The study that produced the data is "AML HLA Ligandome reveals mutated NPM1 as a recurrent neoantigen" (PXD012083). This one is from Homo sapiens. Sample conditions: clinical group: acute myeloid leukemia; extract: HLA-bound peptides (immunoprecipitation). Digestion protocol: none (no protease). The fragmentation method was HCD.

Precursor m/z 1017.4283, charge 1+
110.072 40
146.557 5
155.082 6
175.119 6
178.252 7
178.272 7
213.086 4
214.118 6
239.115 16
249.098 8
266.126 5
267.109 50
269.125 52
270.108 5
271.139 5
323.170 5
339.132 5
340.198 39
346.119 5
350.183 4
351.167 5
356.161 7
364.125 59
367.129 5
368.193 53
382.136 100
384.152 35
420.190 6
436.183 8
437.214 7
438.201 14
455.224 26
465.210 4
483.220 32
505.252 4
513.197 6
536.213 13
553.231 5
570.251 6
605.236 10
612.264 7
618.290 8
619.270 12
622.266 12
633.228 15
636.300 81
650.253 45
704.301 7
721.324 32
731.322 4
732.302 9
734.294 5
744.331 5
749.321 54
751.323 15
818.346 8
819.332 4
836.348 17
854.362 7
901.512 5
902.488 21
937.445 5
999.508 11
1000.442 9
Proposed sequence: HEDPGNVSY
Certainty: 99%
Precursor mass error: +1.1 ppm; Explained intensity: 66%; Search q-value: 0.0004; Protein match: 26S proteasome regulatory subunit 10B (PSMC6, P62333); Protein positions: 124-132; Taxon: Homo sapiens; Measured neutral mass: 1016.421 Da; Order taken from the database: H1-E2, P4-G5
Fragment assignments: 636.300 y(6), 751.323 y(7), 267.109 b(2), 382.136 b(3), 536.213 b(5), 650.253 b(6), 749.321 b(7), 836.348 b(8), 618.290 y(6)-H2O, 619.270 y(6)-NH3, 734.294 y(7)-NH3, 633.228 b(6)-NH3, 732.302 b(7)-NH3, 818.346 b(8)-H2O, 819.332 b(8)-NH3, 239.115 a(2), 721.324 a(7), 155.082 int(PG), 213.086 int(DP), 214.118 int(NV), 269.125 int(PGN), 270.108 int(DPG), 271.139 int(GNV), 368.193 int(PGNV), 384.152 int(DPGN), 455.224 int(PGNVS), 110.072 H immonium